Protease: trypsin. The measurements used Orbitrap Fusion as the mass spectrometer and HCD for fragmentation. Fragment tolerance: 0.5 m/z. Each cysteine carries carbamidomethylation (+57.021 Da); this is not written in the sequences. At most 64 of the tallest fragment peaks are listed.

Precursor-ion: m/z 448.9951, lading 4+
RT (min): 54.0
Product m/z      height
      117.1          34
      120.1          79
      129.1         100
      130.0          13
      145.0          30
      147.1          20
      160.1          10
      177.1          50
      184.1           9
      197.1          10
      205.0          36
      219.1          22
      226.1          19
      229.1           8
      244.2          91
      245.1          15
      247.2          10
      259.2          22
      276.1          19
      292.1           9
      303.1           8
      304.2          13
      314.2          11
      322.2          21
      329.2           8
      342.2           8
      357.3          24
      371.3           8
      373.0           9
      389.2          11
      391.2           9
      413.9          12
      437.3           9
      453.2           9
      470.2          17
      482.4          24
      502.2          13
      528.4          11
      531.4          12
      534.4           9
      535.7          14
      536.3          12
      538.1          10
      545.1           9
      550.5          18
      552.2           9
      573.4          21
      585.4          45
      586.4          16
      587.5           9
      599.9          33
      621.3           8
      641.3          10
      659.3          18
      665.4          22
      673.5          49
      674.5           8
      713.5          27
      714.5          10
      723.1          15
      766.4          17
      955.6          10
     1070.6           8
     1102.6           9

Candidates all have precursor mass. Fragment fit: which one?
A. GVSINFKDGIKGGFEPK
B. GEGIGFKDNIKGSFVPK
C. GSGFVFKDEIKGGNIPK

GSGFVFKDEIKGGNIPK, labeled C. Matched b and y ions per candidate: 5 for A, 6 for B and 18 for C.

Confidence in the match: 0.99
Peak annotations:
147.1	y1 +K
244.2	y2 +P
357.3	y3 +I
528.4	y5 +GN
585.4	y6 +G
713.5	y7 +K
413.9	y8^2 +I
955.6	y9 +E
1070.6	y10 +D
535.7	y10^2
599.9	y11^2 +K
673.5	y12^2 +F
723.1	y13^2 +V
145.0	b2 +GS
129.1	y1-18
226.1	y2-18
184.1	b3-18
766.4	b15-18^2
117.1	a2
120.1	immonium F
586.4	y6 M+1
714.5	y7 M+1